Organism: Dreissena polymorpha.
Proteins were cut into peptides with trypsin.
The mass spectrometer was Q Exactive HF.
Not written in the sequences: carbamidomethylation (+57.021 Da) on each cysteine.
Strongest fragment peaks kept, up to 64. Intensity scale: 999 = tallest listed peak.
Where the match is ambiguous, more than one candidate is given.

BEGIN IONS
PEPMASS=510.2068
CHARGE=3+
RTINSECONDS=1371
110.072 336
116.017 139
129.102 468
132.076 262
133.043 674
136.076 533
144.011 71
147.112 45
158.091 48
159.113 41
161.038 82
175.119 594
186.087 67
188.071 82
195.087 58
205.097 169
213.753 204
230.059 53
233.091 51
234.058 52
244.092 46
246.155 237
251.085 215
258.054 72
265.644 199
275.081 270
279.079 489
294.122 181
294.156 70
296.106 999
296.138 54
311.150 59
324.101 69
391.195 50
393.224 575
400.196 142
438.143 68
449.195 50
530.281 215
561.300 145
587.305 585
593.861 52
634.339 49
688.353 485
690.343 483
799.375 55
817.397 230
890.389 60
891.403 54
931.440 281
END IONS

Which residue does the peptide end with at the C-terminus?
R (arginine).

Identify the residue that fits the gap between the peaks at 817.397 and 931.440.
Gap: 114.043 | Match: asparagine (N) | Residue mass: 114.043

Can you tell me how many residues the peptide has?
Length: 12 residues.

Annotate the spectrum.
175.119: y1 +R; 246.155: y2 +A; 393.224: y3 +F; 530.281: y4 +H; 265.644: y4^2; 587.305: y5 +G; 294.156: y5^2; 688.353: y6 +T; 817.397: y7 +E; 931.440: y8 +N; 324.101: b2 +CY; 438.143: b3 +N; 158.091: y1-NH3; 799.375: y7-H2O; 400.196: y7-H2O^2; 133.043: a1; 296.106: a2; 195.087: internal-GH; 244.092: internal-NE; 275.081: internal-NC; 110.072: imm H; 136.076: imm Y

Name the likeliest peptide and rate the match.
CYNCNETGHFAR
How sure: 0.99
Other contenders: none

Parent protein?
CCHC-type domain-containing protein (DPMN_179132, A0A9D4EBU8), residues 130 to 141.